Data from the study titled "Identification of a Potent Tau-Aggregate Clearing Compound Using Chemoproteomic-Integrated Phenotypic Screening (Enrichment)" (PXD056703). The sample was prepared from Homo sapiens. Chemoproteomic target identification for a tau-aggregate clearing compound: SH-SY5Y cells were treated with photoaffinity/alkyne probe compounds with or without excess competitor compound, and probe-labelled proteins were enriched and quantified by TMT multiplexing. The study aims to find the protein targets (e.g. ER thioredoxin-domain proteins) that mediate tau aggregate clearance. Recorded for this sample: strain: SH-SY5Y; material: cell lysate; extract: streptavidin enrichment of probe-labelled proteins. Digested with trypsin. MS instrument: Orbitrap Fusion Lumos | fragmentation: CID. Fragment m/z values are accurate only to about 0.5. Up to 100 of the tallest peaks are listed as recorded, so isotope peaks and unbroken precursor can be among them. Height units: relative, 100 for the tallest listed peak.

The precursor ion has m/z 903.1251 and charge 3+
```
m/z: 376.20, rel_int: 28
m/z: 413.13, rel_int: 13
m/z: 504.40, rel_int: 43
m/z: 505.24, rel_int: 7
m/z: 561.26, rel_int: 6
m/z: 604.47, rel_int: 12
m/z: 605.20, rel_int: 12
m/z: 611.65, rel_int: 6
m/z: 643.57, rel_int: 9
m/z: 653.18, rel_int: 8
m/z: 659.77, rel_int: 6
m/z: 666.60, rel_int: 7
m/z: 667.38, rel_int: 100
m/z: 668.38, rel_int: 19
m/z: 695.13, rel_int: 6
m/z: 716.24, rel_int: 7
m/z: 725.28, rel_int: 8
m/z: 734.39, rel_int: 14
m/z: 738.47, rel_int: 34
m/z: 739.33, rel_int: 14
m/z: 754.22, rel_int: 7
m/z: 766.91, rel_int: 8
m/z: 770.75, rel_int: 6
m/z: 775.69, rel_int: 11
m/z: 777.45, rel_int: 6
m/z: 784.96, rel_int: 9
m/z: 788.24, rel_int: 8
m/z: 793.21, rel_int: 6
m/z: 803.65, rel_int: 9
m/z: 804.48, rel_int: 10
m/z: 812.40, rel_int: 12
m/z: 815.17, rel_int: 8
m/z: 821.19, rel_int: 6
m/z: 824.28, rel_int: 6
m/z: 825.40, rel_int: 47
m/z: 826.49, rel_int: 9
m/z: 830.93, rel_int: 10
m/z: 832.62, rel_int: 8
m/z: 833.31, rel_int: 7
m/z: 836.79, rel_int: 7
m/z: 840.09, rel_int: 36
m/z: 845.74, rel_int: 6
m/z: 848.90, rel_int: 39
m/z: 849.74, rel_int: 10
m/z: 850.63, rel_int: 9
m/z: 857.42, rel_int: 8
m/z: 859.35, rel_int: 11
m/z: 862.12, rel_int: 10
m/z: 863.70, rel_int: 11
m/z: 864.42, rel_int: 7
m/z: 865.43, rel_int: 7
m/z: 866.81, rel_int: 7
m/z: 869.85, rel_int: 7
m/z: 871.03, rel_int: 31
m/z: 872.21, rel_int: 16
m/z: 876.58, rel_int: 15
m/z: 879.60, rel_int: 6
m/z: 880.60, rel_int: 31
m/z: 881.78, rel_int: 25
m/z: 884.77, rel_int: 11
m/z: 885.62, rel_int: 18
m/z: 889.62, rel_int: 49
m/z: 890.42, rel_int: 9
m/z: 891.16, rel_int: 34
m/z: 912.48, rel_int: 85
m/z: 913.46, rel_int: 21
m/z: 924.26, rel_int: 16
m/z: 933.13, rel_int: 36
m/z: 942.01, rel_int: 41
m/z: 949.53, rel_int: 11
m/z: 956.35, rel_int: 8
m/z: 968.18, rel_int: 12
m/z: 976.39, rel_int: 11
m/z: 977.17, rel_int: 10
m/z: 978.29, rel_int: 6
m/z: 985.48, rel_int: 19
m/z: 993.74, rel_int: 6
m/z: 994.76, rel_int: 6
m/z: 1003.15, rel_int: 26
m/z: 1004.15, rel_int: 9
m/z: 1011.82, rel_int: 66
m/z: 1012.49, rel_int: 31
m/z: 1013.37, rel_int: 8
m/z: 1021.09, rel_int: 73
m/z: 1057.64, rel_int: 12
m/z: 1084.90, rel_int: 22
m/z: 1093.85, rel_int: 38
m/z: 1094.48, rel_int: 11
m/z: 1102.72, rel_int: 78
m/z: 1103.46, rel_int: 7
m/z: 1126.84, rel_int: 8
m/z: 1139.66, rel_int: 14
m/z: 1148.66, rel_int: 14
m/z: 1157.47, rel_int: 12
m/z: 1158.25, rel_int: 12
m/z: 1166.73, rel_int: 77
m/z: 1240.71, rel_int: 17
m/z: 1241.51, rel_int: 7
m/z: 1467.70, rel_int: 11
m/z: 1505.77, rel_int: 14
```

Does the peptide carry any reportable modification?
Yes. Reportable: a TMT 6/10/11-plex tag on K3 and a TMT 6/10/11-plex tag on K20.

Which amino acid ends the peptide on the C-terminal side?
That is lysine (K).

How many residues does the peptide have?
Residue count: 20.

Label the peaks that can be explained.
667.38 (y3), 912.48 (y6), 1102.72 (b18^2+), 1166.73 (b19^2+), 1021.09 (b17^2+), 1011.82 (y7 or b17-18^2+), 889.62 (b14-18^2+), 825.40 (y5), 504.40 (y2), 942.01 (b15^2+), 848.90 (b13^2+), 840.09 (b13-18^2+), 933.13 (b15-18^2+), 738.47 (y4), 376.20 (y1), 913.46 (y6 isotope), 985.48 (b16^2+), 668.38 (y3 isotope), 1240.71 (y9), 876.58 (b6), 1139.66 (y8), 734.39 (b11^2+), 739.33 (y4 isotope), 604.47 (b3), 949.53 (a7), 859.35 (b6-17), 1467.70 (b11), 826.49 (y5 isotope), 784.96 (b12^2+), 725.28 (b11-18^2+), 1241.51 (y9 isotope), 505.24 (y2 isotope), 821.19 (y18^3+)

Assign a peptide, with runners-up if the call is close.
MDK(+229.16)NASTFEDVTQVSSAYQK(+229.16)
Certainty: very strong, 99%

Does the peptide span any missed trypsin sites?
Count: 1. Location: after K3.

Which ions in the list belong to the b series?
b3, b6, b11, b12, b13, b15, b16, b17, b18 and b19.

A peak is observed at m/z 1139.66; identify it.
m/z 1139.66 is due to y8, that is, the last 8 residues (QVSSAYQK), charge 1+.

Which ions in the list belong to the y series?
y1, y2, y3, y4, y5, y6, y8, y9 and y18.